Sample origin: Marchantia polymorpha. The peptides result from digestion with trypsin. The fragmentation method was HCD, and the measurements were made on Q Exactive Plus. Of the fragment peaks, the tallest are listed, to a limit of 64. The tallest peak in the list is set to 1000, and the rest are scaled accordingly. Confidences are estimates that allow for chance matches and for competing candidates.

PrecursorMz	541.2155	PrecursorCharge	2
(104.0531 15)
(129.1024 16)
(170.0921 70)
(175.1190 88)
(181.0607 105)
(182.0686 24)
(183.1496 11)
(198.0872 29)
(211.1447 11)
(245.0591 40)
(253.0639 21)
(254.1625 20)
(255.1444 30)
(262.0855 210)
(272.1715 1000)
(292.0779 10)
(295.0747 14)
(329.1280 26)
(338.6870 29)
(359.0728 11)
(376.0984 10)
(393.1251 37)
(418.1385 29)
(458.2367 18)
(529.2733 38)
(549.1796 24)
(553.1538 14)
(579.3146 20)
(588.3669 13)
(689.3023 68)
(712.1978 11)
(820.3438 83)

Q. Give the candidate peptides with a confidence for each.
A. NM(ox)MC(cam)AADPR - 99%

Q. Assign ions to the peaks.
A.
imm M: 104.0531
y1: 175.1190
b2-CH4SO: 198.0872
b2-NH3: 245.0591
y2-H2O: 254.1625
y2-NH3: 255.1444
b2: 262.0855
y2: 272.1715
MC(cam) internal: 292.0779
b3-CH4SO: 329.1280
b3-NH3: 376.0984
b3: 393.1251
C(cam)AAD internal: 418.1385
y4: 458.2367
y5: 529.2733
b4: 553.1538
y6: 689.3023
y7: 820.3438

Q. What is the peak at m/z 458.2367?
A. Assignment for m/z 458.2367: y4, i.e. the last 4 residues (ADPR), charge 1+.

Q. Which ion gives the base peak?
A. At m/z 272.1715: y2, corresponding to the last 2 residues (PR), charge 1+.

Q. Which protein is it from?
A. Tubulin beta chain (AXG93_4022s1140, A0A176W0X4), residues 565 to 573 (shared; other genes: 6).